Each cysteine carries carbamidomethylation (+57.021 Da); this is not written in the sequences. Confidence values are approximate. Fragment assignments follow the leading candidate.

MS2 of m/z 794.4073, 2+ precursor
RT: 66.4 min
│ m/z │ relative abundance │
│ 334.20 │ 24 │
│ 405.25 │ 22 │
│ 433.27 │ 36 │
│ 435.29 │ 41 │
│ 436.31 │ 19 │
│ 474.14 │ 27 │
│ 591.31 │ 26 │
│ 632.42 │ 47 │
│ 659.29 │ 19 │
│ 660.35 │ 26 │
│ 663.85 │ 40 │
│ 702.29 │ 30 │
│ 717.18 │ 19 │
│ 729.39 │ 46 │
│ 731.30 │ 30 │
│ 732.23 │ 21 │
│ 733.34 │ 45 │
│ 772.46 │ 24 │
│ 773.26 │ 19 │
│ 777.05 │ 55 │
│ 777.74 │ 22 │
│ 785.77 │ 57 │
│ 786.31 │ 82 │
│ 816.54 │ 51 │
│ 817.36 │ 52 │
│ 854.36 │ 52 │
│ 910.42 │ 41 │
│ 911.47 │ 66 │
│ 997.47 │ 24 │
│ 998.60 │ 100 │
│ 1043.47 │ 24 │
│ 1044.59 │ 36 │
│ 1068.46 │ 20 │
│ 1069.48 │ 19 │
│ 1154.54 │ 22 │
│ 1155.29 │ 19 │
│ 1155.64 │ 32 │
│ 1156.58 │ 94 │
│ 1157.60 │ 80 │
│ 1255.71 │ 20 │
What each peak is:
- y6+, 632.42
- y7+, 729.39
- y8+, 816.54
- y11+, 1156.58
- y12+, 1255.71
- b6+, 659.29
- b7+, 772.46
- b11-NH3+, 1154.54
- b10+ or y10+, 1043.47
- p-H2O++, 785.77
- p-NH3++, 786.31
- y11+ iso1, 1157.60
First choice: M(ox)QGVLNLSPSQVGNK
P(correct): 99%
Modified residues: oxidation on M1; Molecular formula: C66H114N20O23S; Monoisotopic mass: 1586.8086 Da; Bonds covered: 6 of 14; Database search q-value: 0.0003; Taxon: Prymnesium parvum; Precursor neutral mass: 1586.800 Da

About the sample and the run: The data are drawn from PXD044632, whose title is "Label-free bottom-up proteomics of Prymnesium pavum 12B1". organism=Prymnesium parvum. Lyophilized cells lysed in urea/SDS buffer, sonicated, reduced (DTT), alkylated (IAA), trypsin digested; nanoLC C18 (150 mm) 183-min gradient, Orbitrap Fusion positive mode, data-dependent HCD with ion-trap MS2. Sample conditions: strain: 12B1; material: lyophilized cell pellet; extract: tryptic peptides (urea/SDS lysate). Protease used: trypsin. Data were collected with CID fragmentation on Orbitrap Fusion. The fragment scans are low resolution (about ±0.5 m/z).